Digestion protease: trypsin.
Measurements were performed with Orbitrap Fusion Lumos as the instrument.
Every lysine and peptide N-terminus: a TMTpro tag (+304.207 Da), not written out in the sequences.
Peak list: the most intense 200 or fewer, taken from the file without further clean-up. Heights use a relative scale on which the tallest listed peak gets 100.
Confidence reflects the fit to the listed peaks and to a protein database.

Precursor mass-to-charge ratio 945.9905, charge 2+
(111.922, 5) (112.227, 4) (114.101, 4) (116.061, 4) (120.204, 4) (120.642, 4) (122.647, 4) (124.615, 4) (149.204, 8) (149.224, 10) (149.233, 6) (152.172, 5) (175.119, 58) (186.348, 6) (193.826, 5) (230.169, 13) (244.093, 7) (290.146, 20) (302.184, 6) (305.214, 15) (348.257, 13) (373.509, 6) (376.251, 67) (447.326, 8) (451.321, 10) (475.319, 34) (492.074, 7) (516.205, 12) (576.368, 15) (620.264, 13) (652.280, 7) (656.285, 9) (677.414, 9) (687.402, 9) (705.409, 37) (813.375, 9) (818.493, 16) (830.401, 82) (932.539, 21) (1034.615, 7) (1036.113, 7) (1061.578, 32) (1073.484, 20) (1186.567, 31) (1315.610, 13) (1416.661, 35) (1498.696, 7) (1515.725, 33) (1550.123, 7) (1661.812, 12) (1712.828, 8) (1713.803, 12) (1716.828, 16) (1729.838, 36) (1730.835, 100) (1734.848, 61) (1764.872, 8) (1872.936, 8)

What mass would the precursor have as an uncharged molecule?
Take the m/z, subtract 1.00728, multiply what remains by 2, and you get 1889.966 Da.

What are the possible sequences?
AVTELNEPLSNEDR
How sure: 99%

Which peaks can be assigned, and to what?
y7 = 830.401, b1 = 376.251, y1 = 175.119, b4 = 705.409, y12 = 1416.661, b2 = 475.319, y13 = 1515.725, b7 = 1061.578, y10 = 1186.567, b6 = 932.539, y2 = 290.146, y9 = 1073.484, b5 = 818.493, intact tag = 305.214, b3 = 576.368, a1 = 348.257, y11 = 1315.610, y5 = 620.264, y4-NH3 = 516.205, y7-NH3 = 813.375, int PLSNED = 656.285, b4-H2O = 687.402, a4 = 677.414, a2 = 447.326, int NE = 244.093, y13-NH3 = 1498.696

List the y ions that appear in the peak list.
y1, y2, y5, y7, y9, y10, y11, y12 and y13.

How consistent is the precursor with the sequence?
Calc. m/z 945.9900, error +0.5 ppm.